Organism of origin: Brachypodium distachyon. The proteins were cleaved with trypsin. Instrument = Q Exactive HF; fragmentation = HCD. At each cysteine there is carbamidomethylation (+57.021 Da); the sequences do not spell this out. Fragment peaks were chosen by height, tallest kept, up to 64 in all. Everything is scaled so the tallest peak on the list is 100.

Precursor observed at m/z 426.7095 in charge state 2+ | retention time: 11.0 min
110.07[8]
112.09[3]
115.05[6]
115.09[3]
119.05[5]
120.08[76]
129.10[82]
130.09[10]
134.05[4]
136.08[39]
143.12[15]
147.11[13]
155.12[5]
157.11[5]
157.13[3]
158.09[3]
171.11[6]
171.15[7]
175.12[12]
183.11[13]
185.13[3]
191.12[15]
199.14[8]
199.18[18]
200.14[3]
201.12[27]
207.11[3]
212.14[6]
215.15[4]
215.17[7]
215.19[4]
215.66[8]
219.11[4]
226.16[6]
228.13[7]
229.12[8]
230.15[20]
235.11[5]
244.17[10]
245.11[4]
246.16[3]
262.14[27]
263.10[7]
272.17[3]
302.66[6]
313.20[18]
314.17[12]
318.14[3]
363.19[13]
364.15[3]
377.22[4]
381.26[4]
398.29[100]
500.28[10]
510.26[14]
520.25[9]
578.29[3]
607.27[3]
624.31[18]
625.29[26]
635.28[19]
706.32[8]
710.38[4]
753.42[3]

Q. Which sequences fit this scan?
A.
* GGLDFTKD (very strong)

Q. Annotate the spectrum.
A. b2 = 115.05; imm. F = 120.08; y1 = 134.05; a3 = 200.14; b3 = 228.13; y2-NH3 = 245.11; y2 = 262.14; y3 = 363.19; int. DFT = 364.15; int. FTK = 377.22; y4 = 510.26; y5-H2O = 607.27; y5 = 625.29

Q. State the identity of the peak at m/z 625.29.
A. The peak at m/z 625.29 comes from y5, that is, the last 5 residues (DFTKD), charge 1+.

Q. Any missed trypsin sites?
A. Yes, 1: after K7.

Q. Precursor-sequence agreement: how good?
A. m/z (calc) = 426.7085; error = +2.3 ppm.

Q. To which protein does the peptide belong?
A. Ribulose bisphosphate carboxylase large chain (rbcL, B3TN59), residues 195 to 202; the same sequence is also encoded elsewhere (other genes: 4).